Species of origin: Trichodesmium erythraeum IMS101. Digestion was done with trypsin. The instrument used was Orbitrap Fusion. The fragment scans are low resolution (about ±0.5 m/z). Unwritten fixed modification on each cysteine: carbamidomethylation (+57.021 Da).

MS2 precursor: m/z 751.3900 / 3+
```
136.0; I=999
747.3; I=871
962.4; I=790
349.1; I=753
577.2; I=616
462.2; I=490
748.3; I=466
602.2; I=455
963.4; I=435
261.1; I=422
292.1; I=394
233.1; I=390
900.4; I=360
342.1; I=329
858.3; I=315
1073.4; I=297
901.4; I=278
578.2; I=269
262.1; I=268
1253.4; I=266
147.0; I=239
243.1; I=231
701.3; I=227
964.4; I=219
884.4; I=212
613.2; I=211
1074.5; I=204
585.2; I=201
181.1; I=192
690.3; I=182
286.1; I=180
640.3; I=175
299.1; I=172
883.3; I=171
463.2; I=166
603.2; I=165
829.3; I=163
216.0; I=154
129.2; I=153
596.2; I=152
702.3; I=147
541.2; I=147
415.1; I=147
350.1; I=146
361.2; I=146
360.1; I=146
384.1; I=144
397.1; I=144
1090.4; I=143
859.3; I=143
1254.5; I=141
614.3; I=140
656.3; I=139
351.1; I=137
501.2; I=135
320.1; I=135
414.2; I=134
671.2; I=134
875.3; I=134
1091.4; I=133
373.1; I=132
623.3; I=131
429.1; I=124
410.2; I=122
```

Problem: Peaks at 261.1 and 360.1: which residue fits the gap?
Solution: Measured gap 99.0 versus residue mass 99.1: a match to valine (V).

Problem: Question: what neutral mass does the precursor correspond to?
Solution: 2251.148 Da, which is the difference m/z − 1.00728 multiplied by 3.

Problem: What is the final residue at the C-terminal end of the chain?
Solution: The residue is lysine (K).

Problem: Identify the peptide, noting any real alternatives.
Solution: {"FLVNQVQAVYQSQGIDISDK": "99%"}

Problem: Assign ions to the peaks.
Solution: Imm-Y (136.0), y1 (147.0), a2 (233.1), b2-H2O (243.1), b2 (261.1), y2 (262.1), b3-H2O (342.1), y3 (349.1), y3 M+1 (350.1), b3 (360.1), y4 (462.2), y4 M+1 (463.2), y5 (577.2), y5 M+1 (578.2), b5-NH3 (585.2), b5 (602.2), b5 M+1 (603.2), y6 (690.3), b6 (701.3), y7 (747.3), y7 M+1 (748.3), b7 (829.3), y8-NH3 (858.3), y8-NH3 M+1 (859.3), y8 (875.3), b8 (900.4), y9 (962.4), y9 M+1 (963.4), y10 (1090.4), y11 (1253.4), y11 M+1 (1254.5)

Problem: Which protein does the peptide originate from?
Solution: DNA-directed RNA polymerase subunit beta' (rpoC2, Q110H3), residues 1148 to 1167.